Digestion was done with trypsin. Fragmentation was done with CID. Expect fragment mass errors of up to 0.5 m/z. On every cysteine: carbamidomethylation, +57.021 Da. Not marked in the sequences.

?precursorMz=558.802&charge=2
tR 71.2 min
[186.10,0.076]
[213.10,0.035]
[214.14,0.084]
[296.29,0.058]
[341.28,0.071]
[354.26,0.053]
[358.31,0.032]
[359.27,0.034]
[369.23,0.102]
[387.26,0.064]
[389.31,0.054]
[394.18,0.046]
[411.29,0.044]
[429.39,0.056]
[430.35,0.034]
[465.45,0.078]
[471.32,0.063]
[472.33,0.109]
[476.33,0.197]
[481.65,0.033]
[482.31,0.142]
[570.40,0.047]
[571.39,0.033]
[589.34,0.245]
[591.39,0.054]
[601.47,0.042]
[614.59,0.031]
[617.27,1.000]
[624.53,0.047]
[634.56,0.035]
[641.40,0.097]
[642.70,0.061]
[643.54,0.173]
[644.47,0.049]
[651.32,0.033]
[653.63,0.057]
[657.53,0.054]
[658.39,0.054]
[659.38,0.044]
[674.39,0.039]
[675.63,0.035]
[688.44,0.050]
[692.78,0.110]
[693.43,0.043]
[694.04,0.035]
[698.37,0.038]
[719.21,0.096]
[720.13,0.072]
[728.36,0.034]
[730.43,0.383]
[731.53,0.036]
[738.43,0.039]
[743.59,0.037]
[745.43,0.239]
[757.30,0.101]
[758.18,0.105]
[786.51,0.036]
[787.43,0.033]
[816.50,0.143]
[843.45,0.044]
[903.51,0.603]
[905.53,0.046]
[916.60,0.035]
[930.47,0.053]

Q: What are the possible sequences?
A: NVSAGVISVDR
Probability: 99%

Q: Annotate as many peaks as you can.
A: a_2 186.10, b_2 214.14, b_4-H2O 354.26, y_3 389.31, b_5-H2O 411.29, y_4 476.33, y_5 589.34, b_7 641.40, y_6 688.44, y_7 745.43, y_8 816.50, y_9 903.51

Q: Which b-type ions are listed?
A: b2 and b7.

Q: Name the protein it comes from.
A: histidine kinase (ntrY, Q6MIW0, Bdellovibrio bacteriovorus), residues 395 to 405.